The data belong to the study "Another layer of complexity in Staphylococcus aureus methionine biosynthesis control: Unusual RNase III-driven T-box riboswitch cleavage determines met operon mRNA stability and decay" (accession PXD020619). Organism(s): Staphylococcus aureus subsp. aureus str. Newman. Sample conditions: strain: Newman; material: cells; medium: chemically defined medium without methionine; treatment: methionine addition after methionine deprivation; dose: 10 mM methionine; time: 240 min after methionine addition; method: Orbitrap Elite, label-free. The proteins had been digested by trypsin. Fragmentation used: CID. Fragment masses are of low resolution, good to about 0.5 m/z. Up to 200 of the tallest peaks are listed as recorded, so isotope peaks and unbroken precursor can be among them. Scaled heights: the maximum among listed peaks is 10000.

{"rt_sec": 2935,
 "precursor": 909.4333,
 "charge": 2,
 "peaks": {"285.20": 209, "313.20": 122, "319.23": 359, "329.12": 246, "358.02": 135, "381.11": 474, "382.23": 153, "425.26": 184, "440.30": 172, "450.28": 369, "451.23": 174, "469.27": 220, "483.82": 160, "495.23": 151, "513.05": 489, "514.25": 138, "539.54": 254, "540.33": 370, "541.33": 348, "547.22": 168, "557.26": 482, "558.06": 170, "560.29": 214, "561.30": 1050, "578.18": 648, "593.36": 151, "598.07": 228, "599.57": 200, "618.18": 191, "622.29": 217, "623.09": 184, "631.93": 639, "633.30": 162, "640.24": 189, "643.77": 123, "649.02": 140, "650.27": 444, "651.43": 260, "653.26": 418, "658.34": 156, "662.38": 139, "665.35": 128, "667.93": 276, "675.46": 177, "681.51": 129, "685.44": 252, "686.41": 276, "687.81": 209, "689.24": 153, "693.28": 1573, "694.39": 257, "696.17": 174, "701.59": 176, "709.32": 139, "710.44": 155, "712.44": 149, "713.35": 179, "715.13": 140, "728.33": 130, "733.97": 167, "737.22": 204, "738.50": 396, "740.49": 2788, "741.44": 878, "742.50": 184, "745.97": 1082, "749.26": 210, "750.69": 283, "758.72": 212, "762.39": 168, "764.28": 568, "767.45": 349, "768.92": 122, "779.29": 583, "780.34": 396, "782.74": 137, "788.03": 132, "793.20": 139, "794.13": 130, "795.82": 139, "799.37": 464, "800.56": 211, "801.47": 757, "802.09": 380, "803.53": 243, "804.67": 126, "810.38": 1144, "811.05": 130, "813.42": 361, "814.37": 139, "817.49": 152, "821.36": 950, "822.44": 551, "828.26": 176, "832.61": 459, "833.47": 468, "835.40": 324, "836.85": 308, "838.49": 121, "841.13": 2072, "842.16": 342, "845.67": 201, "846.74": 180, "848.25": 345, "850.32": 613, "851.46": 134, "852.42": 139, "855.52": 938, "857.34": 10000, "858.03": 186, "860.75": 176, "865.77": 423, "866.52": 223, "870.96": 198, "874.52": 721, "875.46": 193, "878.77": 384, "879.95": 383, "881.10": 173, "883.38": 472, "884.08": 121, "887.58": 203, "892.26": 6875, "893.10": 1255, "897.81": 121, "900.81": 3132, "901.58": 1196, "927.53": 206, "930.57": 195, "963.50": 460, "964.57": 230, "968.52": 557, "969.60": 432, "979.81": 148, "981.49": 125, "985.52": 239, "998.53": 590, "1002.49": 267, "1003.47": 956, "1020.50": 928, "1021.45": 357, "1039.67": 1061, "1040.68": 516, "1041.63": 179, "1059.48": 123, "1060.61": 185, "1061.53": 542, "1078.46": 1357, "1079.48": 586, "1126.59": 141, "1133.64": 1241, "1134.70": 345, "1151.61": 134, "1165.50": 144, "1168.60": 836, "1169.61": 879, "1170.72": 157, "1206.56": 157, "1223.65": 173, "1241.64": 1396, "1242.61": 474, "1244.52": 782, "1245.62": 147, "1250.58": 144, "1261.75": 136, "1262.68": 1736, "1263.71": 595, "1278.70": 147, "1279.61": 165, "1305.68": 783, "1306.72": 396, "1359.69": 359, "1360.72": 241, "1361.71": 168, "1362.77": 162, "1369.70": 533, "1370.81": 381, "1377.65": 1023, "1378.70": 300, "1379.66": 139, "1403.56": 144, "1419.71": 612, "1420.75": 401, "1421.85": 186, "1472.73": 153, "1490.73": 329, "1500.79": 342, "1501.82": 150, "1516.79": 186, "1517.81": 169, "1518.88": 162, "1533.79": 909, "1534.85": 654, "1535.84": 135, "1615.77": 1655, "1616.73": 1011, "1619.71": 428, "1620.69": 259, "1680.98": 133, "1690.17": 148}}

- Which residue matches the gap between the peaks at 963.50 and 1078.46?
  The gap equals 114.96 and corresponds to aspartate (D), which has a residue mass of 115.03.

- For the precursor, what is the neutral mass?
  (m/z − 1.00728) × 2 = 1816.852 Da.

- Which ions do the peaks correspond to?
  540.33 y4+; 740.49 y6+ +SL; 855.52 y7+ +D; 968.52 y8+ +L; 1039.67 y9+ +A; 1168.60 y10+ +E; 1305.68 y11+ +H; 1419.71 y12+ +N; 1533.79 y13+ +N; 767.45 y13++; 841.13 y14++ +F; 285.20 b2+ +HF; 650.27 b5+ +NNH; 963.50 b8+ +EAL; 1078.46 b9+ +D; 833.47 b7-NH3+; 1061.53 b9-NH3+; 622.29 a5+; 1615.77 a14+; 900.81 p-H2O++; 741.44 y6+ 13C; 964.57 b8+ 13C; 969.60 y8+ 13C; 1040.68 y9+ 13C; 1079.48 b9+ 13C; 1306.72 y11+ 13C; 1420.75 y12+ 13C; 1534.85 y13+ 13C

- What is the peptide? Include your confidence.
  1) HFNNHEALDSLTYTR - 0.99

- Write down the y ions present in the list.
  y4, y6, y7, y8, y9, y10, y11, y12, y13 and y14.

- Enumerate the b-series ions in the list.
  b2, b5, b8 and b9.

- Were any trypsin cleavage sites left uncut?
  The peptide contains none.